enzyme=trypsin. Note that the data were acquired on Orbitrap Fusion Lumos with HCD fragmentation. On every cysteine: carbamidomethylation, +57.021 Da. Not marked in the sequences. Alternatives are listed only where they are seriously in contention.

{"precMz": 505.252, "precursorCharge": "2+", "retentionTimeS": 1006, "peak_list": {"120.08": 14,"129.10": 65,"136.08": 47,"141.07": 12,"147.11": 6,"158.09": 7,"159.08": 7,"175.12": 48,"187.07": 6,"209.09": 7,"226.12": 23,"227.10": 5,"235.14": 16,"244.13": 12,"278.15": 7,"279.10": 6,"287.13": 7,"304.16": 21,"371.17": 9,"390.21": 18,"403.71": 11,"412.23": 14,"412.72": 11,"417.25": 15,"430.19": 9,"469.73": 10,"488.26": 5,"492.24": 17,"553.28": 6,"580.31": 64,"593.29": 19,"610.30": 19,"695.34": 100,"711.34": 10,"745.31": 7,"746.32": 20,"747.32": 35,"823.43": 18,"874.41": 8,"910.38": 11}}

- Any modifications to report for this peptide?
  No.

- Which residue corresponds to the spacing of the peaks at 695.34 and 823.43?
  Here the gap is 128.09, a match for lysine (K) with its residue mass of 128.09.

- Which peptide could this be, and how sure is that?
  ADKDYLER (99%)

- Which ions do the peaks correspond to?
  136.08 imm. Y, 158.09 y1-NH3, 159.08 a2, 175.12 y1, 187.07 b2, 244.13 internal-DK, 279.10 internal-DY, 287.13 y2-NH3, 304.16 y2, 403.71 y6-NH3²⁺, 417.25 y3, 430.19 b4, 469.73 y7²⁺, 580.31 y4, 695.34 y5, 823.43 y6

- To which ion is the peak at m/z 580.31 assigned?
  The ion at m/z 580.31 is y4, corresponding to the last 4 residues (YLER), charge 1+.